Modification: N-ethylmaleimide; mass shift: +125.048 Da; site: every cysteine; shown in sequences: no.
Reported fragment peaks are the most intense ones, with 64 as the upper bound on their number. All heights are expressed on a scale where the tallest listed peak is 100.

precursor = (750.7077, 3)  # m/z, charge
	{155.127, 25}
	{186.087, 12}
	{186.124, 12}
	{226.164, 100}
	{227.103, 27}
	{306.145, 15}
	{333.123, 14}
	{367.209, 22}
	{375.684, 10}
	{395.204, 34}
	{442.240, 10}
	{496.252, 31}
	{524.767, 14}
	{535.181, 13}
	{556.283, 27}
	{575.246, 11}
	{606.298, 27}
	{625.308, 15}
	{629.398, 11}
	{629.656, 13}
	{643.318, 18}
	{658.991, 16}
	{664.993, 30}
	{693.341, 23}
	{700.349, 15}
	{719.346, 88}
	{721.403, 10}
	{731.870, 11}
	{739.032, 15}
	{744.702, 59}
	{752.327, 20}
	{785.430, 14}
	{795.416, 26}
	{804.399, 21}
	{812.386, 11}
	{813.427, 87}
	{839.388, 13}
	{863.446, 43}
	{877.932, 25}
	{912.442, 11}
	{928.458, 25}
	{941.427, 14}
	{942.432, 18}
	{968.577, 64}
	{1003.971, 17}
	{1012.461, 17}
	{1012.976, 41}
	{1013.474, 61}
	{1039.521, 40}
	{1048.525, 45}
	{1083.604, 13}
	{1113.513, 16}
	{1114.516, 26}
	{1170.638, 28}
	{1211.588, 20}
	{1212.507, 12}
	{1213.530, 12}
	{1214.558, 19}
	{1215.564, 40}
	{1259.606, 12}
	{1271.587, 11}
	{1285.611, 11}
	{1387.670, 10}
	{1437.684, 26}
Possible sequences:
1) GSLHTFGLPEYGQLGHNTDAK(+8), very strong
Calculated mass: 2249.0956 Da; Error: +2.5 ppm; Share of listed intensity explained: 69%; Bonds covered: 15 of 20; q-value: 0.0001; Source protein: CG9135 protein (Dmel\CG9135, Q9VMI5); Location: 240-260; Neutral mass: 2249.101 Da
Ions assigned:
	{155.127, 25} [y1]
	{186.087, 12} [internal GQ]
	{186.124, 12} [unassigned]
	{226.164, 100} [y2]
	{227.103, 27} [internal PE]
	{306.145, 15} [internal TFG]
	{333.123, 14} [unassigned]
	{367.209, 22} [a4]
	{375.684, 10} [y7(2+)]
	{395.204, 34} [b4]
	{442.240, 10} [y4]
	{496.252, 31} [b5]
	{524.767, 14} [y10(2+)]
	{535.181, 13} [unassigned]
	{556.283, 27} [y5]
	{575.246, 11} [internal PEYGQ]
	{606.298, 27} [y11(2+)]
	{625.308, 15} [b6-18]
	{629.398, 11} [unassigned]
	{629.656, 13} [unassigned]
	{643.318, 18} [b6]
	{658.991, 16} [unassigned]
	{664.993, 30} [y18(3+)]
	{693.341, 23} [y6]
	{700.349, 15} [unassigned]
	{719.346, 88} [y13(2+)]
	{721.403, 10} [unassigned]
	{731.870, 11} [unassigned]
	{739.032, 15} [unassigned]
	{744.702, 59} [precursor-18(3+)]
	{752.327, 20} [unassigned]
	{785.430, 14} [a8]
	{795.416, 26} [b8-18]
	{804.399, 21} [y15(2+)]
	{812.386, 11} [unassigned]
	{813.427, 87} [b8]
	{839.388, 13} [unassigned]
	{863.446, 43} [y8]
	{877.932, 25} [y16(2+)]
	{912.442, 11} [unassigned]
	{928.458, 25} [y17(2+)]
	{941.427, 14} [unassigned]
	{942.432, 18} [unassigned]
	{968.577, 64} [unassigned]
	{1003.971, 17} [b19-18(2+)]
	{1012.461, 17} [unassigned]
	{1012.976, 41} [b19(2+)]
	{1013.474, 61} [b19(2+) iso1]
	{1039.521, 40} [b10]
	{1048.525, 45} [y10]
	{1083.604, 13} [unassigned]
	{1113.513, 16} [unassigned]
	{1114.516, 26} [unassigned]
	{1170.638, 28} [unassigned]
	{1211.588, 20} [y11]
	{1212.507, 12} [unassigned]
	{1213.530, 12} [unassigned]
	{1214.558, 19} [unassigned]
	{1215.564, 40} [unassigned]
	{1259.606, 12} [b12]
	{1271.587, 11} [unassigned]
	{1285.611, 11} [unassigned]
	{1387.670, 10} [b13]
	{1437.684, 26} [y13]

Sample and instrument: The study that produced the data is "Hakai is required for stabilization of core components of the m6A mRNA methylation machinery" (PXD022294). The origin of the sample is Drosophila melanogaster. Experimental condition: strain: S2R+; material: cells; silac mix: Hakai knockdown (heavy) vs lacZ control knockdown (light), forward. Enzymatic digestion was performed using trypsin. Acquisition details: instrument Q Exactive Plus, fragmentation HCD.